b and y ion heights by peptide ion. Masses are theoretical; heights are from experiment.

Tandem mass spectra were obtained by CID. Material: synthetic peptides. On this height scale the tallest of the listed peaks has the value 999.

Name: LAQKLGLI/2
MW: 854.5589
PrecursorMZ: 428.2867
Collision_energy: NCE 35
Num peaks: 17
132.102 50 y1
185.128 370 b2
245.186 40 y2
302.207 10 y3
306.197 30 b6(2+)
313.187 100 b3
336.226 400 y6(2+)
362.739 50 b7(2+)
371.745 110 y7(2+)
415.292 50 y4
441.282 20 b4
543.386 280 y5
554.366 40 b5
611.388 40 b6
671.445 999 y6
724.472 180 b7
742.482 140 y7

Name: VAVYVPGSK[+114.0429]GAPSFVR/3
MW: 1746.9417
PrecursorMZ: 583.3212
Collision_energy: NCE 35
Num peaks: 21
171.113 40 b2
270.181 80 b3
303.174 110 y5(2+)
421.256 10 y3
433.245 180 b4
488.272 20 y8(2+)
508.288 30 y4
532.313 330 b5
560.299 30 y10(2+)
572.311 70 b11(2+)
605.341 280 y5
608.825 999 y11(2+)
629.366 60 b6
658.359 240 y12(2+)
676.378 60 y6
733.399 70 y7
739.891 480 y13(2+)
789.425 759 y14(2+)
824.944 110 y15(2+)
1143.616 20 b11
1216.643 10 y11

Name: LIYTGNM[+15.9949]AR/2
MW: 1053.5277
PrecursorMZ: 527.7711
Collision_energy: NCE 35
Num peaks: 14
227.175 250 b2
246.156 30 y2
390.239 110 b3
393.191 10 y3
414.687 649 y7(2+)
471.229 20 y8(2+)
491.286 120 b4
507.234 60 y4
548.308 20 b5
564.256 260 y5
665.304 280 y6
809.386 20 b7
828.367 999 y7
880.423 10 b8

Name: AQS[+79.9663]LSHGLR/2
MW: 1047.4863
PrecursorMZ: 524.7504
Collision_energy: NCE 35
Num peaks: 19
175.119 310 y1
200.103 270 b2
241.645 50 y4(2+)
285.161 50 y5(2+)
288.203 70 y2
341.703 410 y6(2+)
345.224 609 y3
367.101 210 b3
425.203 500 y7(2+)
480.185 250 b4
482.283 509 y4
489.232 130 y8(2+)
567.217 80 b5
569.315 899 y5
682.399 999 y6
704.276 190 b6
761.298 40 b7
849.398 420 y7
874.382 210 b8

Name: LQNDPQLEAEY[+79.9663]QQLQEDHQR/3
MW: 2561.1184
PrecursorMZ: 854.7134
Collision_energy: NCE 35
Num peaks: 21
356.193 20 b3
440.236 20 y3
471.220 90 b4
555.263 20 y4
684.306 30 y5
696.331 20 b6
712.801 20 y10(2+)
777.323 30 y11(2+)
809.415 50 b7
812.365 140 y6
877.362 80 y13(2+)
925.449 30 y7
933.905 70 y14(2+)
938.458 20 b8
997.934 110 y15(2+)
1046.460 689 y16(2+)
1053.507 20 y8
1103.974 210 y17(2+)
1130.481 20 b18(2+)
1160.995 999 y18(2+)
1181.566 30 y9

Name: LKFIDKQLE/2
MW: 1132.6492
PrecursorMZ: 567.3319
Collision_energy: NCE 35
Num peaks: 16
242.186 360 b2
261.145 180 y2
373.208 60 y6(2+)
389.255 260 b3
437.263 639 b7(2+)
446.742 60 y7(2+)
493.805 619 b8(2+)
502.339 999 b4
510.790 60 y8(2+)
517.298 340 y4
617.366 180 b5
632.325 280 y5
745.461 360 b6
873.519 80 b7
892.477 559 y7
986.603 40 b8

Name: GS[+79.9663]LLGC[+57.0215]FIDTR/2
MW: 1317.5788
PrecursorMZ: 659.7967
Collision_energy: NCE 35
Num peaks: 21
276.167 490 y2
326.177 60 y5(2+)
338.111 50 b3
391.194 380 y3
406.192 20 y6(2+)
434.703 10 y7(2+)
451.195 120 b4
491.245 80 y8(2+)
504.278 240 y4
508.217 100 b5
547.787 130 y9(2+)
631.286 500 y10(2+)
651.346 799 y5
811.377 220 y6
815.316 40 b7
868.398 999 y7
928.400 40 b8
981.482 170 y8
1043.427 120 b9
1094.566 20 y9
1144.474 30 b10

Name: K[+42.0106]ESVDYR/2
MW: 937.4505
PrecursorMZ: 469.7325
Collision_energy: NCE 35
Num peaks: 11
175.119 10 y1
300.155 230 b2
301.145 20 b5(2+)
338.182 999 y2
387.187 70 b3
453.209 90 y3
486.256 20 b4
552.278 60 y4
601.283 589 b5
639.310 579 y5
768.352 40 y6

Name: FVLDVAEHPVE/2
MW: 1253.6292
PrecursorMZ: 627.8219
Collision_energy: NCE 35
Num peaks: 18
247.144 220 b2
344.182 110 y3
360.228 50 b3
456.235 20 b8(2+)
475.255 130 b4
481.241 170 y4
504.761 130 b9(2+)
554.295 170 b10(2+)
574.324 230 b5
610.283 999 y5
645.361 70 b6
681.320 500 y6
774.403 100 b7
780.389 190 y7
895.416 340 y8
911.462 200 b8
1008.515 839 b9
1107.583 120 b10

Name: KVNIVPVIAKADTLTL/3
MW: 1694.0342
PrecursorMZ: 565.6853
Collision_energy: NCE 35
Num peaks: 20
233.150 100 y2
326.213 10 b6(2+)
432.289 20 b8(2+)
447.281 30 y4
455.298 20 b4
467.808 20 b9(2+)
473.284 10 y9(2+)
522.819 220 y10(2+)
531.855 10 b10(2+)
554.366 420 b5
624.887 120 b12(2+)
675.411 60 b13(2+)
731.953 360 b14(2+)
734.443 20 y14(2+)
750.487 50 b7
761.440 20 y7
782.477 999 b15(2+)
783.977 150 y15(2+)
832.477 20 y8
863.571 20 b8

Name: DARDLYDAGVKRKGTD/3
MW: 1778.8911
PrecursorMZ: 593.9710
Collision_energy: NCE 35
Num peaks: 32
343.172 16 b3
352.706 31 y6(2+)
402.240 47 y7(2+)
420.209 47 y4
425.190 16 b7(2+)
430.751 47 y8(2+)
458.199 62 b4
460.709 16 b8(2+)
466.270 999 y9(2+)
489.220 31 b9(2+)
523.783 31 y10(2+)
538.754 31 b10(2+)
571.283 94 b5
576.310 312 y5
605.315 16 y11(2+)
661.857 78 y12(2+)
680.852 47 b12(2+)
704.405 140 y6
719.370 78 y13(2+)
734.347 187 b6
744.900 47 b13(2+)
773.410 31 b14(2+)
797.421 31 y14(2+)
803.473 31 y7
823.934 109 b15(2+)
832.939 31 y15(2+)
849.374 624 b7
860.495 62 y8
920.411 31 b8
931.532 16 y9
977.432 47 b9
1076.501 16 b10

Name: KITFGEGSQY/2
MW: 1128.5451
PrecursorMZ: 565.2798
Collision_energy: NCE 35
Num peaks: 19
182.081 300 y1
242.186 90 b2
310.140 100 y2
338.687 20 b6(2+)
343.234 320 b3
397.172 40 y3
410.714 70 b8(2+)
454.193 270 y4
474.743 380 b9(2+)
490.302 340 b4
547.324 619 b5
583.236 40 y5
640.257 260 y6
676.366 639 b6
733.388 120 b7
787.326 440 y7
820.420 250 b8
888.373 200 y8
948.479 999 b9

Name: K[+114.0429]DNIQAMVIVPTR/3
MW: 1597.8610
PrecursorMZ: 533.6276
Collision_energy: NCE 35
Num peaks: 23
175.119 10 y1
236.648 10 y4(2+)
293.190 50 y5(2+)
342.724 100 y6(2+)
357.182 20 b5(2+)
373.219 559 y3
392.701 90 b6(2+)
408.244 60 y7(2+)
443.763 100 y8(2+)
458.221 260 b7(2+)
472.215 599 b3
507.755 969 b8(2+)
564.334 460 y10(2+)
585.372 999 y5
613.832 410 b10(2+)
684.440 270 y6
713.358 60 b5
784.395 110 b6
815.481 40 y7
886.518 20 y8
915.435 110 b7
1014.576 90 y9
1127.661 10 y10

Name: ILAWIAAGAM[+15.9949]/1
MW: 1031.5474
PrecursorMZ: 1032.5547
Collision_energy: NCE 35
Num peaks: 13
298.213 20 b3
365.149 20 y4
436.186 200 y5
484.292 150 b4
549.270 200 y6
597.376 190 b5
668.413 390 b6
735.349 300 y7
739.450 30 b7
796.472 999 b8
806.387 120 y8
867.509 40 b9
919.471 50 y9